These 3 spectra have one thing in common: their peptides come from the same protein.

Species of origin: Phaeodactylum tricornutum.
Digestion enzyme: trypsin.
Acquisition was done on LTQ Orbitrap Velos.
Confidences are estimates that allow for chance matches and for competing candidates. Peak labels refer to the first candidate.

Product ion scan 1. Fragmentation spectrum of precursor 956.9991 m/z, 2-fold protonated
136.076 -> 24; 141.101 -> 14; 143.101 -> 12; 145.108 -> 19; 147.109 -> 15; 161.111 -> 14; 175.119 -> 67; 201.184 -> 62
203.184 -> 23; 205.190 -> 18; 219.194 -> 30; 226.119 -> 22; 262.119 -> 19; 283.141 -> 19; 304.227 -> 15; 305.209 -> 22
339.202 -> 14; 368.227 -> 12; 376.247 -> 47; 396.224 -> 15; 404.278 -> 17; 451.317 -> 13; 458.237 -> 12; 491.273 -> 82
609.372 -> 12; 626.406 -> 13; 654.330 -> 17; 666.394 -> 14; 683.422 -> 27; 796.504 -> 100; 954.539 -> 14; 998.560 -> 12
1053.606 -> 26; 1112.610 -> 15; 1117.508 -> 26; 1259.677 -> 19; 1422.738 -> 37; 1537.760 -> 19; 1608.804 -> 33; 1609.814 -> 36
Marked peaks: 136.076 is imm(Y); 175.119 is y1+; 226.119 is PQ internal; 262.119 is FN internal; 283.141 is GPQ internal; 339.202 is PQI internal; 376.247 is b1+; 396.224 is IGPQ internal; 491.273 is b2+; 609.372 is y5-NH3+; 626.406 is y5+; 654.330 is b3+; 666.394 is y6-NH3+; 683.422 is y6+; 796.504 is y7+; 998.560 is y9+; 1112.610 is y10+; 1117.508 is b7+; 1259.677 is y11+; 1422.738 is y12+; 1537.760 is y13+; 1608.804 is b12-NH3+; 1609.814 is b12-NH3+ isotope
Candidates, best first:
- (itraq8)-ADYFNSDIGPQILR (firm, 99%)

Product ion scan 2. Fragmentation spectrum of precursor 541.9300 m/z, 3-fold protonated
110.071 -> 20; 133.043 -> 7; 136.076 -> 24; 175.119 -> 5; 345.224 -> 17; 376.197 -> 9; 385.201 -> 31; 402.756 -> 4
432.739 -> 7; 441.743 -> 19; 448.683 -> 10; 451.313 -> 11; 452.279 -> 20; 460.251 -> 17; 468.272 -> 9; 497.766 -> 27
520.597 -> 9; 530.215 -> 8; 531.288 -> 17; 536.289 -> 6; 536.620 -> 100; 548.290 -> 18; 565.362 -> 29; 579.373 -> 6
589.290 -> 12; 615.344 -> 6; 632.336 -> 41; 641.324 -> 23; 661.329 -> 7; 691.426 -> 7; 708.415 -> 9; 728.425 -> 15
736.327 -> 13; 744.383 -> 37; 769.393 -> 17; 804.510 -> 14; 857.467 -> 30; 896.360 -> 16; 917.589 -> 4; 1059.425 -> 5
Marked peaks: 133.043 is imm(C(cam)); 136.076 is imm(Y); 175.119 is y1+; 448.683 is y7++; 452.279 is b1+; 460.251 is y4+; 520.597 is p-CH4SO+++; 530.215 is y8++; 565.362 is b2+; 589.290 is y5+; 728.425 is b3+; 736.327 is y6+; 896.360 is y7+; 1059.425 is y8+
Candidates, best first:
- (itraq8)-FLYC(cam)M(ox)EGIN(deam)R (good, 90%)

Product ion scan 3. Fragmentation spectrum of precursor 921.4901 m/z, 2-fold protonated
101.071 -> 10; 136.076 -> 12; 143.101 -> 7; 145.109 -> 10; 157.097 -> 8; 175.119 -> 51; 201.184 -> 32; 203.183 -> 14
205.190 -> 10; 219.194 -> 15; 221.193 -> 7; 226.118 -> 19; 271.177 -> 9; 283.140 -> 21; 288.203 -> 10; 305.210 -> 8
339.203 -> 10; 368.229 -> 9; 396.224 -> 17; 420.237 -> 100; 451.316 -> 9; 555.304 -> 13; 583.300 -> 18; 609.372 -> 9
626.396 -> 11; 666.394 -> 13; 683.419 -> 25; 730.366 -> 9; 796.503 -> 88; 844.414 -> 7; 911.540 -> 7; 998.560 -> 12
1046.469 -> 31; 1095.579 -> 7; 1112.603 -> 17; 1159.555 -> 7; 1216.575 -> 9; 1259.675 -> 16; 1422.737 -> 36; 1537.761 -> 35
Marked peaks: 101.071 is imm(Q); 136.076 is imm(Y); 175.119 is y1+; 226.118 is PQ internal; 271.177 is y2-NH3+; 283.140 is GPQ internal; 288.203 is y2+; 305.210 is cleaved tag; 339.203 is PQI internal; 396.224 is IGPQ internal; 420.237 is b1+; 555.304 is a2+; 583.300 is b2+; 609.372 is y5-NH3+; 626.396 is y5+; 666.394 is y6-NH3+; 683.419 is y6+; 730.366 is b3+; 796.503 is y7+; 844.414 is b4+; 911.540 is y8+; 998.560 is y9+; 1046.469 is b6+; 1095.579 is y10-NH3+; 1112.603 is y10+; 1159.555 is b7+; 1216.575 is b8+; 1259.675 is y11+; 1422.737 is y12+; 1537.761 is b11-NH3+
Candidates, best first:
- (itraq8)-DYFNSDIGPQILR (firm, 99%)

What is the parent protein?
Ribulose bisphosphate carboxylase large chain (rbcL, Q9TK52).

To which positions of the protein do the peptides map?
FLYCMEGINR (222-231), ADYFNSDIGPQILR (438-451), DYFNSDIGPQILR (439-451).

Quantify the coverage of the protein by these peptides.
The peptides include 24 of the 490 residues of the protein (5%).